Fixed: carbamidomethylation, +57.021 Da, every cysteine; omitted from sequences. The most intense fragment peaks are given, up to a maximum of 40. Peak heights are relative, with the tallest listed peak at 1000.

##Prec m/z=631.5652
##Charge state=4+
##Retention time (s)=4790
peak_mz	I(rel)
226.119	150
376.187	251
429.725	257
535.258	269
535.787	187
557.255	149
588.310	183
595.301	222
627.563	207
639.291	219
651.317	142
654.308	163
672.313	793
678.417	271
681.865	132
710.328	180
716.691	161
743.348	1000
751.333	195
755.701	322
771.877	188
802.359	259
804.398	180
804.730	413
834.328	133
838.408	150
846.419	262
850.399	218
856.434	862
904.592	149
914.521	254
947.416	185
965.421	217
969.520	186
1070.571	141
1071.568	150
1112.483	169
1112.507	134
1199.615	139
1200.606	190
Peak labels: {"y4": 535.258, "y5 +H": 672.313, "y6 +A": 743.348, "y7 +I": 856.434, "y8 +I": 969.520, "y9 +T": 1070.571, "y9++": 535.787, "y10 +E": 1199.615, "y14++": 846.419, "y18+++": 716.691, "b3 +LFD": 376.187, "y5-H2O": 654.308, "y9 M+1": 1071.568}
Sequences that fit:
1) LFDVNDKTEYVETIIAHCIDK (prob. 90%)
PTMs: only the fixed ones
Elemental formula: C112H175N27O37S
Bond coverage: 9 of 20
Measured neutral mass: 2522.232 Da

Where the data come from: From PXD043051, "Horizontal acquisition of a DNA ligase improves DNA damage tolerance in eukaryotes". The sample material stems from Adineta vaga. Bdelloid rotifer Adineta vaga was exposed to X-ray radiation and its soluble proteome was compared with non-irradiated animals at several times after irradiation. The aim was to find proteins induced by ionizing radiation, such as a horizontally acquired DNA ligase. Sample details: material: whole animal soluble protein extract. The proteins had been digested by trypsin. The instrument used was timsTOF Pro.